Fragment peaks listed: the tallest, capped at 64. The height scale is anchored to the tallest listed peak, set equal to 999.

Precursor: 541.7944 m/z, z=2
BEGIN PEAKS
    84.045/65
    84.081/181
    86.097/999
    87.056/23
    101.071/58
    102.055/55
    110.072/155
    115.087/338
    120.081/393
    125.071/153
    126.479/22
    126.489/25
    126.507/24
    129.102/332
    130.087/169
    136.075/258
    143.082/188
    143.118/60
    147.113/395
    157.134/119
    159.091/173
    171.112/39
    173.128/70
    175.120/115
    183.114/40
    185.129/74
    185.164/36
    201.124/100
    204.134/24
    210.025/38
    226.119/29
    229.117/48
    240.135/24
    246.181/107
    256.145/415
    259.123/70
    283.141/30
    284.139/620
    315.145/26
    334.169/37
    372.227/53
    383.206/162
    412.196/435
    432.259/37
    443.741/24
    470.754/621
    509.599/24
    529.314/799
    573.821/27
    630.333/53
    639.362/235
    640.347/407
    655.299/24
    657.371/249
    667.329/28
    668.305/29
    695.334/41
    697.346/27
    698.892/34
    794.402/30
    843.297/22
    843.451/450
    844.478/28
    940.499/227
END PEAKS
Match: AAPWQPWVK
P(correct): 99%
Not ruled out: none found
Modifications: none
Calculated monoisotopic mass: 1081.5709 Da
Mass error: +3.1 ppm
Matched intensity: 66%
Measured neutral mass: 1081.574 Da
Order taken from the database: none
Peak identities:
- 529.314: y4
- 470.754: y7²⁺
- 284.139: internal PW
- 843.451: y6
- 412.196: internal PWQ
- 256.145: internal PW-CO
- 640.347: y5-NH3
- 147.113: y1
- 115.087: a2
- 129.102: y1-H2O
- 657.371: y5
- 940.499: y7
- 143.082: b2
- 84.081: immonium K-NH3
- 159.091: immonium W
- 130.087: y1-NH3
- 383.206: internal PWV
- 125.071: b2-H2O
- 246.181: y2
- 84.045: immonium Q-NH3
- 101.071: immonium Q
- 695.334: internal PWQPW
- 432.259: y3
- 794.402: internal PWQPWV
- 226.119: internal QP
- 315.145: internal WQ
- 240.135: b3

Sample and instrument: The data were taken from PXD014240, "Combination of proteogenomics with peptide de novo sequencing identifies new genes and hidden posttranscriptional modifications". This sample is of Sordaria macrospora origin. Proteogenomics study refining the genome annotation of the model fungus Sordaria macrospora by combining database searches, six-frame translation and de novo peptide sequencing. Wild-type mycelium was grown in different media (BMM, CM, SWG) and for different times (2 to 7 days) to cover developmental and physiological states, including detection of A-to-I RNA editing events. Recorded for this sample: strain: R19027 (wild type); genotype: wild type; genome: PRJNA391581; material: mycelium; time: 7 days; medium: BMM liquid medium; method: trypsin digestion, pH 8. The protease here was trypsin.